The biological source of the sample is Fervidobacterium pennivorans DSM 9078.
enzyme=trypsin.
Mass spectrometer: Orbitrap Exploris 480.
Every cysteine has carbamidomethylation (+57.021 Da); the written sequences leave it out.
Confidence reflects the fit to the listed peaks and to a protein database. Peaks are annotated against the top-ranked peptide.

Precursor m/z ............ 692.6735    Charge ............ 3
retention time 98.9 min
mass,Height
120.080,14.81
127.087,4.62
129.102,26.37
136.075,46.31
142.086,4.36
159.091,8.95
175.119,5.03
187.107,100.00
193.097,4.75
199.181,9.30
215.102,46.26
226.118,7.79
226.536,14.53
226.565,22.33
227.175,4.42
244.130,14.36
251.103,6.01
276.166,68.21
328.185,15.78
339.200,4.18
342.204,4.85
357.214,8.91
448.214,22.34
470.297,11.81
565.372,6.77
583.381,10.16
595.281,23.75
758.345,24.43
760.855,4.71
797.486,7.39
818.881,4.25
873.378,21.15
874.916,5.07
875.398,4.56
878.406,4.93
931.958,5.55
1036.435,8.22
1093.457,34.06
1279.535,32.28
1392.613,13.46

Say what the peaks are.
imm. F at 120.08; imm. Y at 136.08; imm. W at 159.09; y(1) at 175.12; a(2) at 187.11; internal-LL-CO at 199.18; b(2) at 215.10; internal-LL at 227.18; internal-DK at 244.13; y(2) at 276.17; b(3) at 328.19; internal-LLD at 342.20; internal-LDK at 357.21; y(4) at 448.21; internal-LLDK at 470.30; y(5) at 595.28; y(6) at 758.35; y(12) 2+ at 760.86; y(7) at 873.38; y(14) 2+ at 874.92; y(8) at 1036.44; y(9) at 1093.46; y(10) at 1279.54; y(11) at 1392.61

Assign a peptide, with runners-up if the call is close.
DVLLDKLWGYDYFGDTR
ID confidence: 99%
Alternatives: none

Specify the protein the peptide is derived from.
Response regulator with CheY-like receiver domain and winged-helix DNA-binding domain (Ferpe_0080, H9U9P9), residues 183 to 199.

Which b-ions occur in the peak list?
b2 and b3.

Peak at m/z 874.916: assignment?
The identity of the m/z 874.916 peak is y(14) 2+: the last 14 residues (LDKLWGYDYFGDTR), charge 2+.